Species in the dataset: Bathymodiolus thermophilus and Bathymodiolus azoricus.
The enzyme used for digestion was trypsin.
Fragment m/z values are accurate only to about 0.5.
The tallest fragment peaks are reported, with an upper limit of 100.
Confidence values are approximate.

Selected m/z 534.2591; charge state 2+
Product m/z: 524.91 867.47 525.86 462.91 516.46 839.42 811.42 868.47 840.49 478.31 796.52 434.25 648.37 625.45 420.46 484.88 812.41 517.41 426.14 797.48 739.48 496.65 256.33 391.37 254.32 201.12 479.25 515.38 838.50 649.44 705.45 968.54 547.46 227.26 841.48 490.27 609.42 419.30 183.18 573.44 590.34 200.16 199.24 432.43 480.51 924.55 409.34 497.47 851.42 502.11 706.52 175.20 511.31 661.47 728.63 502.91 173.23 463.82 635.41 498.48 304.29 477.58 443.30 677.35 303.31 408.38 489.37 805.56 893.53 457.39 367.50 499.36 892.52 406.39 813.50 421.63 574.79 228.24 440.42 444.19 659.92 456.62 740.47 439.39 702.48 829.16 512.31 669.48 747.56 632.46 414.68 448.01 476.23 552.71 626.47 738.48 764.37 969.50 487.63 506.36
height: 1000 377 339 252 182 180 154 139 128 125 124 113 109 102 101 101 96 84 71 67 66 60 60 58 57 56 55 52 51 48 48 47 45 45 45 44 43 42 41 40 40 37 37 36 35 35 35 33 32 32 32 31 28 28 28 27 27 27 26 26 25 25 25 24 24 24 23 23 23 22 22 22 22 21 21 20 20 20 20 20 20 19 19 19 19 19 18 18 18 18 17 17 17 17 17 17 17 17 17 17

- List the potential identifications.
  VTAGNFSSER, 99%

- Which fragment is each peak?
  173.23 = a2, 175.20 = y1, 183.18 = b2-H2O, 254.32 = b3-H2O, 304.29 = y2, 391.37 = y3, 434.25 = y8++, 443.30 = b5, 478.31 = y4, 479.25 = y4 M+1, 484.88 = y9++, 524.91 = p-H2O++, 573.44 = b6-NH3, 590.34 = b6, 625.45 = y5, 626.47 = y5 M+1, 739.48 = y6, 740.47 = y6 M+1, 796.52 = y7, 797.48 = y7 M+1, 867.47 = y8, 868.47 = y8 M+1, 893.53 = b9, 968.54 = y9, 969.50 = y9 M+1